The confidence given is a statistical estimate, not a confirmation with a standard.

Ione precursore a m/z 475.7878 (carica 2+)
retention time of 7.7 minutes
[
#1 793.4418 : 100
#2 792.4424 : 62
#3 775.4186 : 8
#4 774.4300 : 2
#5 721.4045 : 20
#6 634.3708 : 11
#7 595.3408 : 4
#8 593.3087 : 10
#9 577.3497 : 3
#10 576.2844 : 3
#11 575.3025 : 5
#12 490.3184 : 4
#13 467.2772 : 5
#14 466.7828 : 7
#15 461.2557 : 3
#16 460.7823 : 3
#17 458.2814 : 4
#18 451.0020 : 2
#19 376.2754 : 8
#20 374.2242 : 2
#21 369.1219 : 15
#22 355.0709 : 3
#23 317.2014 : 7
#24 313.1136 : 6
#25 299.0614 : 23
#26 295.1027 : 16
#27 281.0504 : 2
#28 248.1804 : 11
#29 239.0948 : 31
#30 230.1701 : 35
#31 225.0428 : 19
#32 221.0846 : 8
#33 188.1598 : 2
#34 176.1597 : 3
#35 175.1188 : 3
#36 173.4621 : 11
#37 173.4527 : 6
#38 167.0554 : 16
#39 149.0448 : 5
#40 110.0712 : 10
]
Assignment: (tmt)-SGFLAAR - 90%
PTMs: a TMT 6/10/11-plex tag on the N-terminus; Elemental formula: C40[13C]4H72N11[15N]O11; Error: +6.6 ppm; Backbone bonds with an ion: 4 of 6
Fragment ions:
y1	175.12
y5	577.35
b1	317.20
b2	374.22
b4	634.37
p-H2O 2+	466.78
p-NH3 2+	467.28
whole tag	230.17

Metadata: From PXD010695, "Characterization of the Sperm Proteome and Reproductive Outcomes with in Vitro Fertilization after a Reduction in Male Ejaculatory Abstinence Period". The sample analysed here came from Homo sapiens. Conditions of this sample: material: sperm from semen; clinical group: normal. The protease here was trypsin. Note that the data were acquired on Orbitrap Fusion with HCD fragmentation.